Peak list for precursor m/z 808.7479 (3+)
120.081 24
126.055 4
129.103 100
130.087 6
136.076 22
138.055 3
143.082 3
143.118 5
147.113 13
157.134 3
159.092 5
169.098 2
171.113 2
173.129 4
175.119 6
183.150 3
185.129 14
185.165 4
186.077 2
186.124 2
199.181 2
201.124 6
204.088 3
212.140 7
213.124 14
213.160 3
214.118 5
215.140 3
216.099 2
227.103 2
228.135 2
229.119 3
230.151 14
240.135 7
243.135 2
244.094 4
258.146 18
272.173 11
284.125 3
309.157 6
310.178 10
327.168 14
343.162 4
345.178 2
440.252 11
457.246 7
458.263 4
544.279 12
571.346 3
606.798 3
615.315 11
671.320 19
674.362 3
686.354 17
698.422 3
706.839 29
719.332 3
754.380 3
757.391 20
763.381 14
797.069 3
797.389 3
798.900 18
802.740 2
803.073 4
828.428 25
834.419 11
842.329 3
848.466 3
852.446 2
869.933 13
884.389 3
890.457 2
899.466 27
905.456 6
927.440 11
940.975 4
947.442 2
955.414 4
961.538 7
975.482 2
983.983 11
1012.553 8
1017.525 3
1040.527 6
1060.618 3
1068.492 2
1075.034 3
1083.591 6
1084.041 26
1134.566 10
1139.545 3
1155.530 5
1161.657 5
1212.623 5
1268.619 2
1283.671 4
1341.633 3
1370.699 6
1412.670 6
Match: (+57.02)-VTSLIDSGSHSAEALAAAAASFYK [uncertain, 55%]
Peak identities: 129.103 a1 | 706.839 b14 2+ | 899.466 y9 | 1084.041 y22 2+ | 828.428 y8 | 120.081 imm(F) | 136.076 imm(Y) | 757.391 y7 | 671.320 b13 2+ | 258.146 b2 | 798.900 b16 2+ | 686.354 y6 | 327.168 b3-H2O | 763.381 b15 2+ | 185.129 int AL | 230.151 a2 | 869.933 b18 2+ | 147.113 y1 | 544.279 y4 | 983.983 y20 2+ | 615.315 y5 | 927.440 y19 2+ | 440.252 b4-H2O | 834.419 b17 2+ | 310.178 y2 | 1134.566 y23 2+ | 1012.553 y10 | 457.246 y3 | 240.135 b2-H2O | 1040.527 y21 2+ | 1370.699 y14 | 130.087 y1-NH3 | 1412.670 b14 | 1083.591 y11 | 905.456 b19 2+ | 201.124 int SL | 1212.623 y12 | 214.118 int AAA | 1283.671 y13 | 803.073 prec-NH3 3+ | 173.129 int SL-CO | 458.263 b4 | 940.975 b20 2+ | 754.380 y15 2+ | 571.346 b5 | 1075.034 y22-H2O 2+ | 157.134 int AL-CO | 606.798 b12 2+ | 143.082 int AA | 1341.633 b13 | 229.119 int ID | 802.740 prec-H2O 3+ | 345.178 b3 | 975.482 b21-H2O 2+

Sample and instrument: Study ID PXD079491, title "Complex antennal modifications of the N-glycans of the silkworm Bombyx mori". In terms of species, the sample is from Bombyx mori. Sample details: extract: HILIC glycopeptide enrichment, trypsin in-solution digest. Proteolytic enzyme: trypsin. Spectra from Q Exactive HF, fragmentation method HCD.